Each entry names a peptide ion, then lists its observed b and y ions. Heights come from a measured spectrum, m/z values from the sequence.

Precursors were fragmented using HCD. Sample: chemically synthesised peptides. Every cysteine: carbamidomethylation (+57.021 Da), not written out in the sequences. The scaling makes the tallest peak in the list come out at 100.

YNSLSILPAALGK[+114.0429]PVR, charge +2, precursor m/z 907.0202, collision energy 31
(175.119 1) <y1>|(278.114 7) <b2>|
(365.146 7) <b3>|(371.240 5) <y3>|
(478.230 2) <b4>|(511.809 3) <y9(2+)>|
(565.262 2) <b5>|(568.351 1) <y10(2+)>|
(670.399 5) <y5>|(678.346 3) <b6>|
(783.484 4) <y6>|(791.430 1) <b7>|
(854.521 4) <y7>|(925.558 2) <y8>|
(1022.611 100) <y9>|(1135.695 29) <y10>|
(1248.779 7) <y11>|(1335.811 12) <y12>|
(1448.895 2) <y13>|(1535.927 1) <y14>

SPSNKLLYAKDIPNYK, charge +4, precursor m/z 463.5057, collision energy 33
(147.113 21) <y1>|(185.092 20) <b2>|
(261.140 25) <y4(2+)>|(272.124 4) <b3>|
(310.176 26) <y2>|(314.177 3) <b6(2+)>|
(386.167 3) <b4>|(424.219 16) <y3>|
(439.243 12) <y7(2+)>|(474.761 11) <y8(2+)>|
(514.262 9) <b5>|(521.272 100) <y4>|
(527.300 3) <y13(3+)>|(551.816 2) <b10(2+)>|
(556.293 32) <y9(2+)>|(588.661 8) <y15(3+)>|
(609.330 11) <b11(2+)>|(612.835 13) <y10(2+)>|
(627.346 9) <b6>|(634.356 14) <y5>|
(665.872 1) <b12(2+)>|(669.377 6) <y11(2+)>|
(733.424 3) <y12(2+)>|(740.430 2) <b7>|
(749.383 19) <y6>|(790.446 3) <y13(2+)>|
(833.962 3) <y14(2+)>|(877.478 8) <y7>|
(948.515 8) <y8>|(1111.578 3) <y9>|
(1224.662 2) <y10>

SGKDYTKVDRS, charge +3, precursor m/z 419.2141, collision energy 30
(145.061 8) <b2>|(262.151 15) <y2>|
(273.156 4) <b3>|(302.674 11) <y5(2+)>|
(353.198 10) <y6(2+)>|(377.178 38) <y3>|
(388.183 18) <b4>|(434.730 21) <y7(2+)>|
(440.232 5) <b8(2+)>|(476.246 100) <y4>|
(492.243 29) <y8(2+)>|(551.246 9) <b5>|
(556.291 20) <y9(2+)>|(575.796 4) <b10(2+)>|
(584.801 30) <y10(2+)>|(604.341 32) <y5>|
(652.294 13) <b6>|(705.389 13) <y6>|
(868.452 5) <y7>|(983.479 6) <y8>

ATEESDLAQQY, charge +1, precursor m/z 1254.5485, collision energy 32
(173.092 25) <b2>|(182.081 48) <y1>|
(302.135 32) <b3>|(310.140 50) <y2>|
(431.177 68) <b4>|(438.198 16) <y3>|
(509.235 5) <y4>|(518.209 23) <b5>|
(622.320 3) <y5>|(633.236 100) <b6>|
(746.320 59) <b7>|(817.357 32) <b8>|
(945.416 8) <b9>|(1073.475 4) <b10>

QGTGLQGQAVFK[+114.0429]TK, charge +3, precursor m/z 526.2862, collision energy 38
(147.113 11) <y1>|(186.087 30) <b2>|
(248.160 19) <y2>|(287.135 2) <b3>|
(319.187 2) <y4(2+)>|(344.156 13) <b4>|
(457.241 26) <b5>|(490.298 57) <y3>|
(585.299 12) <b6>|(637.367 100) <y4>|
(642.321 6) <b7>|(736.435 35) <y5>|
(770.379 5) <b8>|(807.472 36) <y6>|
(841.416 3) <b9>|(935.531 2) <y7>|
(992.552 9) <y8>

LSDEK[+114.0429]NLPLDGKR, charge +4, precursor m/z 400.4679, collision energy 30
(152.111 1) <y2(2+)>|(175.119 20) <y1>|
(180.621 20) <y3(2+)>|(201.123 11) <b2>|
(294.677 3) <y5(2+)>|(303.214 2) <y2>|
(316.150 3) <b3>|(343.203 100) <y6(2+)>|
(360.235 42) <y3>|(399.745 8) <y7(2+)>|
(445.193 3) <b4>|(456.767 4) <y8(2+)>|
(475.262 68) <y4>|(577.836 5) <y9(2+)>|
(588.346 55) <y5>|(685.399 94) <y6>|
(687.331 6) <b5>|(798.483 5) <y7>|
(801.374 11) <b6>|(912.526 4) <y8>

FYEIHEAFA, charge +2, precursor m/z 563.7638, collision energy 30
(237.123 64) <y2>|(311.139 47) <b2>|
(410.187 29) <b6(2+)>|(440.182 16) <b3>|
(445.706 22) <b7(2+)>|(574.262 40) <y5>|
(687.346 23) <y6>|(690.325 13) <b5>|
(816.389 61) <y7>|(819.367 38) <b6>|
(890.404 100) <b7>|(979.452 39) <y8>|
(1037.473 11) <b8>

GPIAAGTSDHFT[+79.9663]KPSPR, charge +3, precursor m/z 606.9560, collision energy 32
(155.081 100) <b2>|(175.119 16) <y1>|
(268.166 34) <b3>|(272.172 7) <y2>|
(339.203 25) <b4>|(410.240 12) <b5>|
(456.257 43) <y4>|(525.250 18) <y8(2+)>|
(584.352 27) <y5>|(626.280 7) <y10(2+)>|
(682.306 5) <b13(2+)>|(705.314 43) <y12(2+)>|
(740.833 52) <y13(2+)>|(776.351 77) <y14(2+)>|
(832.893 26) <y15(2+)>|(1049.493 7) <y8>

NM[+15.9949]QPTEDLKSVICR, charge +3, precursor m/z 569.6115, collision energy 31
(175.119 5) <y1>|(262.086 24) <b2>|
(335.150 3) <y2>|(381.718 5) <y6(2+)>|
(390.144 7) <b3>|(438.260 13) <y7(2+)>|
(448.234 9) <y3>|(495.774 2) <y8(2+)>|
(537.250 8) <b9(2+)>|(547.302 6) <y4>|
(560.295 8) <y9(2+)>|(610.819 9) <y10(2+)>|
(634.334 34) <y5>|(659.345 100) <y11(2+)>|
(723.375 6) <y12(2+)>|(762.429 9) <y6>|
(796.892 2) <y13(2+)>|(832.314 2) <b7>|
(875.513 5) <y7>|(990.540 3) <y8>|
(1119.583 2) <y9>|(1220.630 1) <y10>

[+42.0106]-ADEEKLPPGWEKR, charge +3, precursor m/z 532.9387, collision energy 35
(175.119 20) <y1>|(229.082 15) <b2>|
(303.214 27) <y2>|(309.672 4) <y4(2+)>|
(358.124 20) <b3>|(386.709 31) <y6(2+)>|
(432.257 16) <y3>|(435.235 74) <y7(2+)>|
(487.167 20) <b4>|(491.777 4) <y8(2+)>|
(555.825 2) <y9(2+)>|(618.336 15) <y4>|
(620.346 4) <y10(2+)>|(675.357 55) <y5>|
(684.867 2) <y11(2+)>|(728.346 56) <b6>|
(742.381 6) <y12(2+)>|(772.410 100) <y6>|
(825.399 3) <b7>|(869.463 82) <y7>|
(979.473 2) <b9>|(982.547 12) <y8>

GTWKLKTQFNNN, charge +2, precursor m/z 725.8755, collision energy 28
(133.061 26) <y1>|(159.076 12) <b2>|
(247.104 61) <y2>|(345.156 13) <b3>|
(361.147 41) <y3>|(473.251 25) <b4>|
(508.215 44) <y4>|(545.806 12) <b9(2+)>|
(553.801 32) <y9(2+)>|(586.335 90) <b5>|
(602.827 38) <b10(2+)>|(636.274 15) <y5>|
(646.841 51) <y10(2+)>|(659.849 85) <b11(2+)>|
(714.430 38) <b6>|(737.321 33) <y6>|
(815.477 23) <b7>|(865.416 73) <y7>|
(943.536 37) <b8>|(978.500 100) <y8>|
(1090.604 39) <b9>|(1106.595 31) <y9>|
(1204.647 33) <b10>